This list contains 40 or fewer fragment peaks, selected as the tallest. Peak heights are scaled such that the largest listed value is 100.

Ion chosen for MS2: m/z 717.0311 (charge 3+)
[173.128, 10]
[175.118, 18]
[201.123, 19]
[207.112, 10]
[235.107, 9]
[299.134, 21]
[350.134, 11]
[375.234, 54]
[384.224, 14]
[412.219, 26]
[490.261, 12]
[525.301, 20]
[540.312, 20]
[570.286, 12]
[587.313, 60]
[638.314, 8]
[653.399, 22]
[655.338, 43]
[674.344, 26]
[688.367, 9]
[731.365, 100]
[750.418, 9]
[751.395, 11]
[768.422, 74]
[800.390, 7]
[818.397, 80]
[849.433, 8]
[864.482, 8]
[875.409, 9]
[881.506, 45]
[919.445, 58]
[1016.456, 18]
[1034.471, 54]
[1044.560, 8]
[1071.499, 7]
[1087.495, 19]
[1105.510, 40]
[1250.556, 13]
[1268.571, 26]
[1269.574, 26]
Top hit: DLKPSNILYADTSGSPDSLR [confident]
Modified residues: none
Theoretical neutral mass: 2148.0699 Da
Mass error: +0.7 ppm
Explained intensity: 91%
Cleavages seen: 13 of 19
Protein match: non-specific serine/threonine protein kinase (MEDL_26216, A0A8S3RZG8)
Organism: Mytilus edulis
Precursor neutral mass: 2148.071 Da
Order not fixed by the main ion series: D1-N6, S18-L19
Interpreted peaks:
[173.128, 10] ?
[175.118, 18] y(1)+
[201.123, 19] a(2)+
[207.112, 10] internal YA-CO
[235.107, 9] internal YA
[299.134, 21] internal PSN
[350.134, 11] internal YAD
[375.234, 54] y(3)+
[384.224, 14] ?
[412.219, 26] internal PSNI
[490.261, 12] y(4)+
[525.301, 20] internal PSNIL
[540.312, 20] ?
[570.286, 12] y(5)-NH3+
[587.313, 60] y(5)+
[638.314, 8] b(6)-NH3+
[653.399, 22] ?
[655.338, 43] b(6)+
[674.344, 26] y(6)+
[688.367, 9] internal PSNILY
[731.365, 100] y(7)+
[750.418, 9] b(7)-H2O+
[751.395, 11] b(7)-NH3+
[768.422, 74] b(7)+
[800.390, 7] y(8)-H2O+
[818.397, 80] y(8)+
[849.433, 8] ?
[864.482, 8] b(8)-NH3+
[875.409, 9] ?
[881.506, 45] b(8)+
[919.445, 58] y(9)+
[1016.456, 18] y(10)-H2O+
[1034.471, 54] y(10)+
[1044.560, 8] b(9)+
[1071.499, 7] ?
[1087.495, 19] y(11)-H2O+
[1105.510, 40] y(11)+
[1250.556, 13] y(12)-H2O+
[1268.571, 26] y(12)+
[1269.574, 26] y(12)+ iso1

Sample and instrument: Taxonomy: Mytilus edulis. Sample conditions: material: digestive gland mitochondria; extract: phosphoprotein enrichment; treatment: normoxic control. Proteins were cut into peptides with trypsin. Instrument | Q Exactive.